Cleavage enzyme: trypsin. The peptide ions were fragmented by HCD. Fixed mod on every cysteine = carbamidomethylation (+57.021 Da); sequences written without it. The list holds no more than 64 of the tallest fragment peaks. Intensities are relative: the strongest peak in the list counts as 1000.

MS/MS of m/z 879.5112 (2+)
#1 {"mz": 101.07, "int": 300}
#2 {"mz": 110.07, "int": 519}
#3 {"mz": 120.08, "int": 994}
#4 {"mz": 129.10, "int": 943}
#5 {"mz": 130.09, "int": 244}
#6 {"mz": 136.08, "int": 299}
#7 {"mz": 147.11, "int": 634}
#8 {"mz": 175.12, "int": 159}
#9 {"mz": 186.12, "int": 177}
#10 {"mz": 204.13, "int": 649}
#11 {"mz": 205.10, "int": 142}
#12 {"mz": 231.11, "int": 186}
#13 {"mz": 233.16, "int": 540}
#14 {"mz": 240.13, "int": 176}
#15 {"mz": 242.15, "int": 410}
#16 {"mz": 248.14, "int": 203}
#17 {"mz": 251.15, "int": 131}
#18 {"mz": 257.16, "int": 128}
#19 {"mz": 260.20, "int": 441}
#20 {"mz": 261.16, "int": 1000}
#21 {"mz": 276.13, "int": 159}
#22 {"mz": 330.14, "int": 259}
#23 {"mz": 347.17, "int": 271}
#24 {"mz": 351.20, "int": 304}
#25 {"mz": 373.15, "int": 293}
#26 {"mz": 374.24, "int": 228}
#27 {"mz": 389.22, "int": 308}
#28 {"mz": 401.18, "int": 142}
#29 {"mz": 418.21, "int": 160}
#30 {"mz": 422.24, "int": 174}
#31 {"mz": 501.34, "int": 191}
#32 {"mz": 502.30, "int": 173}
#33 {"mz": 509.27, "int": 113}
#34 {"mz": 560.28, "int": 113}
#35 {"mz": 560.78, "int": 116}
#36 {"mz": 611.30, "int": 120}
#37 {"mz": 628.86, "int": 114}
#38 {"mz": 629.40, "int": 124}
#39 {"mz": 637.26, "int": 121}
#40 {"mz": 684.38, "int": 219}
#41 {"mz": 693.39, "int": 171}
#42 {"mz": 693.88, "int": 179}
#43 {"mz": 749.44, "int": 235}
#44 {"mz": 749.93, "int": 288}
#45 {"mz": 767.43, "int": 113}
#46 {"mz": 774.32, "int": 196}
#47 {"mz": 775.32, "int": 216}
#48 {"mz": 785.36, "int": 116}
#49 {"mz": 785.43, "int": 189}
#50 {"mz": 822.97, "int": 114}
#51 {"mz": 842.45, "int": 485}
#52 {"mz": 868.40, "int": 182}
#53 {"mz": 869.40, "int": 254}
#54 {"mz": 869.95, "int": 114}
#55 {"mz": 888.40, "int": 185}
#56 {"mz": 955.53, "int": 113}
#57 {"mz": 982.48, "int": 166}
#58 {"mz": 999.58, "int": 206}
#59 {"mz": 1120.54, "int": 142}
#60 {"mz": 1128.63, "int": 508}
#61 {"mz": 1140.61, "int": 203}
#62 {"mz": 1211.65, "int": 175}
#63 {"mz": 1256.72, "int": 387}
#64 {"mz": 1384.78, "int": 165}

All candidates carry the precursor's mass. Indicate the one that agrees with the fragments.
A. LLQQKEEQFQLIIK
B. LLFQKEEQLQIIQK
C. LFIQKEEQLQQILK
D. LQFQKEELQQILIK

Option C: LFIQKEEQLQQILK. Count the b and y ions that match: 3 for A, 11 for B, 14 for C and 5 for D.

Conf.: firm
Explained peaks: [(101.07, "imm. Q"), (120.08, "imm. F"), (129.10, "y1-H2O"), (130.09, "y1-NH3"), (147.11, "y1"), (233.16, "a2"), (260.20, "y2"), (261.16, "b2"), (374.24, "b3"), (389.22, "internal-FIQ"), (501.34, "y4"), (502.30, "b4"), (628.86, "y10^2"), (629.40, "y5"), (749.44, "y12^2"), (749.93, "y12^2+i"), (822.97, "y13^2"), (999.58, "y8"), (1128.63, "y9"), (1256.72, "y10"), (1384.78, "y11")]